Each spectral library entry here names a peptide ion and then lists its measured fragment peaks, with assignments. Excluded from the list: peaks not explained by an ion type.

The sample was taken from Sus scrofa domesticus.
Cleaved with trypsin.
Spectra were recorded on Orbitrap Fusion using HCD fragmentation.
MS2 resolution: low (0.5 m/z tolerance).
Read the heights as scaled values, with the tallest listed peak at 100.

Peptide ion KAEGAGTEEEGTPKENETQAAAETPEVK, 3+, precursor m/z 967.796
129.08(87) (y1-18)
147.08(28) (y1)
200.06(18) (b2)
246.19(54) (y2)
329.08(31) (b3)
386.31(14) (b4)
472.38(100) (y4)
473.30(29) (y4 13C)
555.27(15) (y5-18)
573.27(71) (y5)
597.31(16) (b7-18)
615.45(17) (b7)
702.53(38) (y6)
744.30(33) (b8)
773.60(41) (y7)
777.13(15) (b23^3)
844.42(59) (y8)
845.48(22) (y8 13C)
915.47(39) (y9)
916.64(20) (y9 13C)
961.74(35) (p-18^3)
1002.44(14) (b10)
1026.55(15) (y10-17)
1043.53(27) (y10)
1059.49(18) (b11)
1143.48(19) (b12-17)
1160.54(57) (b12)
1161.43(20) (b12 13C)
1165.40(38) (b23^2)
1194.90(19) (y22^2)
1287.33(34) (y25^2)
1387.76(16) (y13)
How sure: 99%